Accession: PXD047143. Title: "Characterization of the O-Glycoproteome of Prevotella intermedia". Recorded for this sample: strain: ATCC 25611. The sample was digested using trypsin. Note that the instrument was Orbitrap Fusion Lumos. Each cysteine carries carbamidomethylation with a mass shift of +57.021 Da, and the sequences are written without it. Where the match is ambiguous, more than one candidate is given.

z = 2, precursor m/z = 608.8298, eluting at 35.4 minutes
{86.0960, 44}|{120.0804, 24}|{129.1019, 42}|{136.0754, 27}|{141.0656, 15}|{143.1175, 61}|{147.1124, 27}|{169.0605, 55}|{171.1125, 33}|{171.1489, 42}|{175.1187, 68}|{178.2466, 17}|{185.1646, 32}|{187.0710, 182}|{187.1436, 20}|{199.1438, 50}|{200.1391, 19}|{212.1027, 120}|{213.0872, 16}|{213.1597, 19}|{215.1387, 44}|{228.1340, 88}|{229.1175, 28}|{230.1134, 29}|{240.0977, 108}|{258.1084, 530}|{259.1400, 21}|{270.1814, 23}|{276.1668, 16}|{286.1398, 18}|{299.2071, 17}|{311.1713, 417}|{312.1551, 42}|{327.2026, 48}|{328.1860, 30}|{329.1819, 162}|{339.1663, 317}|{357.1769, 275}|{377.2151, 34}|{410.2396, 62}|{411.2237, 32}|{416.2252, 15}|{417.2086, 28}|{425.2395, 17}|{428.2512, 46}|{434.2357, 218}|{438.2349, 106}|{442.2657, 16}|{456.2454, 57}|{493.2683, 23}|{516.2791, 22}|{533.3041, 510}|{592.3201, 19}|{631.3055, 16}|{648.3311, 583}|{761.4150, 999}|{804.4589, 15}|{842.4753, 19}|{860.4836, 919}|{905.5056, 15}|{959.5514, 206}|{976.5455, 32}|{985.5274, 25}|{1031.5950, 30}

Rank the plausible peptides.
EGAVVLDVGTTR
Conf.: 99%

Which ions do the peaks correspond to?
86.0960: Imm-L/I, 143.1175: int(AV-CO), 169.0605: b2-H2O, 171.1125: int(AV), 171.1489: int(VV-CO), 175.1187: y1, 185.1646: int(VL-CO), 187.0710: b2, 199.1438: int(VV), 213.1597: int(VL), 228.1340: int(GAV), 229.1175: int(LD), 230.1134: a3, 240.0977: b3-H2O, 258.1084: b3, 259.1400: y2-NH3, 270.1814: int(AVV), 276.1668: y2, 327.2026: int(GAVV), 328.1860: int(VLD), 329.1819: a4, 339.1663: b4-H2O, 357.1769: b4, 377.2151: y3, 416.2252: y4-H2O, 417.2086: y4-NH3, 428.2512: a5, 434.2357: y4, 438.2349: b5-H2O, 456.2454: b5, 516.2791: y5-NH3, 533.3041: y5, 631.3055: y6-NH3, 648.3311: y6, 761.4150: y7, 842.4753: y8-H2O, 860.4836: y8, 959.5514: y9

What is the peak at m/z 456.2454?
The signal at m/z 456.2454 corresponds to b5, namely the first 5 residues (EGAVV), charge 1+.

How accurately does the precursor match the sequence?
Compared with the calculated m/z (608.8302), the error amounts to -0.7 ppm.

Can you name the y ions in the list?
y1, y2, y3, y4, y5, y6, y7, y8 and y9.

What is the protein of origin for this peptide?
Bifunctional protein FolD (folD, A0A0S3UI34), residues 226 to 237.